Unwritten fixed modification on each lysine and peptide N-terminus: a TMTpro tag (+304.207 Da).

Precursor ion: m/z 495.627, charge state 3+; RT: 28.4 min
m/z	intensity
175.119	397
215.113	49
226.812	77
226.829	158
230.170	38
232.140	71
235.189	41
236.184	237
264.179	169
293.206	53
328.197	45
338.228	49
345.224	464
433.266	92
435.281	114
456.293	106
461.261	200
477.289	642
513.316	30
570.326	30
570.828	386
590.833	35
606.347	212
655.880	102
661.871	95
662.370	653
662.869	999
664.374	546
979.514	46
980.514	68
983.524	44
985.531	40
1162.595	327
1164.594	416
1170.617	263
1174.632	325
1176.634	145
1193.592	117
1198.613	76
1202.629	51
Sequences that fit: {"SSKNDAVR": "98%"}
Mods: only the fixed ones; Theoretical neutral mass: 1483.8604 Da; Explained intensity: 22%; From protein: Two-component response regulator (Bd0299, Q6MR02); Taxon: Bdellovibrio bacteriovorus; Observed mass: 1483.859 Da; Order taken from the database: S1-K3
Ion assignments: 175.119: y1 | 328.197: y3-NH3 | 345.224: y3 | 456.293: b3(2+) | 513.316: b4(2+) | 570.828: b5(2+) | 606.347: b6(2+) | 655.880: b7(2+)

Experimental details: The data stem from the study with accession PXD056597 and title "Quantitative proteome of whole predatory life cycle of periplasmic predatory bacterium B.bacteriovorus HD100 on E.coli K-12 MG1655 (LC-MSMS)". organism=Bdellovibrio bacteriovorus HD100. The sample: strain: HD100 and K-12 MG1655; material: cell pellet; genotype: wild type; medium: Ca/HEPES buffer. The peptides result from digestion with trypsin. Mass spectrometer: Orbitrap Fusion Lumos.